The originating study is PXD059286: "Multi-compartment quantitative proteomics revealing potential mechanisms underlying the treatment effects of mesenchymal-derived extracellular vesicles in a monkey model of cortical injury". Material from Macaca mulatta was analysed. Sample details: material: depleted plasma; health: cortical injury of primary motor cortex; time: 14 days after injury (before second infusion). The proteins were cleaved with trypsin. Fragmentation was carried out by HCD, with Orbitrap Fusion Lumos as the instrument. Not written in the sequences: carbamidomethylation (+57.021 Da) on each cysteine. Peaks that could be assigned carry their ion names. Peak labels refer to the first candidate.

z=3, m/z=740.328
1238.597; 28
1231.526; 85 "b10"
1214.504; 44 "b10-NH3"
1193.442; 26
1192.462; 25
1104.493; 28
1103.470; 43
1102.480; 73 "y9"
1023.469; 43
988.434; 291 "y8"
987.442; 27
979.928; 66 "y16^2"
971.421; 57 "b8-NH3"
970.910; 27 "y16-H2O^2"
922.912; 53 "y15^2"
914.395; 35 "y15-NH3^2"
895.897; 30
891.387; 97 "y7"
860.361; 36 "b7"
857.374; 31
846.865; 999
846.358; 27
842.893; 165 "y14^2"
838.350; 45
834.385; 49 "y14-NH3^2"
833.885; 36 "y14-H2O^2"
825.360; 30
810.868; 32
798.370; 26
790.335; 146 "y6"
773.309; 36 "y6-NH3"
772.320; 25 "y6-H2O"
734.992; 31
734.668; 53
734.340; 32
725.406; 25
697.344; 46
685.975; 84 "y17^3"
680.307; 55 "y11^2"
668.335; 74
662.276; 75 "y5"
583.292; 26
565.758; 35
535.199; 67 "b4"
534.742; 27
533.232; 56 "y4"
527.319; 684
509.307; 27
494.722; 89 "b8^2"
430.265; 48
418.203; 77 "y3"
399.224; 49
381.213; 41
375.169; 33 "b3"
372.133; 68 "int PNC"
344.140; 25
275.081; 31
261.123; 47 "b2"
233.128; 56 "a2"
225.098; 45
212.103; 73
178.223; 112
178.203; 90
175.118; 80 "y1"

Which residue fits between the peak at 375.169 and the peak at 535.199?
Spacing 160.030 -> cysteine (C) with carbamidomethylation, residue mass 160.031.

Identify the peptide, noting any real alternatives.
YPNCPLDKENPTQEDQDR - confident